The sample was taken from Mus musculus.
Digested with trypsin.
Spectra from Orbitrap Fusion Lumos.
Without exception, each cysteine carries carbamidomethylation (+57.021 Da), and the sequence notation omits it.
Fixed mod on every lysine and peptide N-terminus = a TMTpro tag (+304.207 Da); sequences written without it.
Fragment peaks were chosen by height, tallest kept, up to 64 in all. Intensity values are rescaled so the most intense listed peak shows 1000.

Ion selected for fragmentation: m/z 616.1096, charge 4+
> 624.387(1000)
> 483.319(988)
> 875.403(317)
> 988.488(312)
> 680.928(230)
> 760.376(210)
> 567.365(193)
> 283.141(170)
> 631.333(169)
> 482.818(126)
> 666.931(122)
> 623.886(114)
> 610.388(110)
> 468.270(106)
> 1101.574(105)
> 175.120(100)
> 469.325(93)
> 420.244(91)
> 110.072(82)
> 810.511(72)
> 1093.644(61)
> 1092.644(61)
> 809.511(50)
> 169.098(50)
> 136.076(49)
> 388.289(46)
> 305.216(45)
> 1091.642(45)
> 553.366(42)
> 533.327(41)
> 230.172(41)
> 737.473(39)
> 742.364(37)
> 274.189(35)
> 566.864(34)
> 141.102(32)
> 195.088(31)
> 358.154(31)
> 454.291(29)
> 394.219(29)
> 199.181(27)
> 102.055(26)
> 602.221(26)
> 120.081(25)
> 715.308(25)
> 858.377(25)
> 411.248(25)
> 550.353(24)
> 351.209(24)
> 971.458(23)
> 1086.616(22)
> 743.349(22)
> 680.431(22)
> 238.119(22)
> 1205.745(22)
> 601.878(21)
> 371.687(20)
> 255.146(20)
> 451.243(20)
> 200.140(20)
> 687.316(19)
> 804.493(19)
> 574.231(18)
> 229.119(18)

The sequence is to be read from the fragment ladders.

Precursor (4+) at m/z 616.1096: neutral mass 2460.409 Da.

The y series goes from the C-terminus, and its starting value is water plus a proton (19.018):
y1 175.120: +156.102 = R
y2 274.189: +99.069 = V
y3 411.248: +137.059 = H
y4 468.270: +57.022 = G
y5 631.333: +163.063 = Y
y6 760.376: +129.043 = E
y7 875.403: +115.027 = D
y8 988.488: +113.085 = L/I
y9 1101.574: +113.086 = L/I
The gap from the last y ion to the whole peptide (MH+) is 1359.84, which corresponds to an open gap

The b ions, taken from the N-terminus, build up from a proton (1.007):
b1 420.244: +419.237 = D with the terminal +304.21
b2 533.327: +113.083 = L/I

Between the cleavages of b 533.327 and y 1101.574, by the precursor mass: 827.52 = an open gap

What the steps support is DL<827.52>LLDEYGHVR; they leave the rest open. I and L are not distinguished.

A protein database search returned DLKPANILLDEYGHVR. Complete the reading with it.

K(+304.21)PANI weighs 827.519, for the gap of 827.52.
The whole peptide comes to 2460.399 Da, against 2460.409 measured.

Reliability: confident
Fragment matches:
ion	m/z
immonium E	102.06
immonium H	110.07
immonium Y	136.08
internal PA-CO	141.10
internal PA	169.10
y1	175.12
internal GH	195.09
internal LD	229.12
y2	274.19
internal PAN	283.14
intact tag	305.22
internal YGH	358.15
y6-H2O 2+	371.69
y3-NH3	394.22
y3	411.25
b1	420.24
y4-NH3	451.24
y4	468.27
b3 2+	483.32
b2	533.33
b5 2+	567.37
b6 2+	624.39
y5	631.33
b7 2+	680.93
b8 2+	737.47
y6-H2O	742.36
y6-NH3	743.35
y6	760.38
y7-NH3	858.38
y7	875.40
y8-NH3	971.46
y8	988.49
y9	1101.57